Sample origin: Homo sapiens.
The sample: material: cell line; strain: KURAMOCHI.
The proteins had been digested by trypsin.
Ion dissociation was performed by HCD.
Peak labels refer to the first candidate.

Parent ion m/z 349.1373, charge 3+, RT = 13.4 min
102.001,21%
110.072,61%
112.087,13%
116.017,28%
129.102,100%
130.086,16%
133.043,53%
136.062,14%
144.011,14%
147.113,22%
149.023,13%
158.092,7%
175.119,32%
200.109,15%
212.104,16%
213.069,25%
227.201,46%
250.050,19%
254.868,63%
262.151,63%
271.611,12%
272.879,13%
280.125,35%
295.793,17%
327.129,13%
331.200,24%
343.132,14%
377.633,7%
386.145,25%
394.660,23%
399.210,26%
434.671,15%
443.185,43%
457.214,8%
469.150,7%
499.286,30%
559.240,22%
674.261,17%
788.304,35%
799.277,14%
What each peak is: 175.12 (y1 +R), 262.15 (y2 +S), 399.21 (y3 +H), 200.11 (y3^2), 559.24 (y4 +C[Carbamidomethyl]), 280.13 (y4^2), 674.26 (y5 +D), 788.30 (y6 +N), 394.66 (y6^2), 443.19 (y7^2 +P), 295.79 (y7^3), 158.09 (y1-NH3), 271.61 (y4-NH3^2), 386.15 (y6-NH3^2), 434.67 (y7-NH3^2), 469.15 (b4-H2O), 133.04 (a1), 343.13 (precursor-H2O^3), 212.10 (internal PN), 327.13 (internal PND), 110.07 (immonium H), 112.09 (immonium R-NH3)
Possible sequences:
1. C[Carbamidomethyl]PNDC[Carbamidomethyl]HSR: 0.99
Modified residues: carbamidomethylation on C1 and carbamidomethylation on C5
Elemental formula: C38H60N16O15S2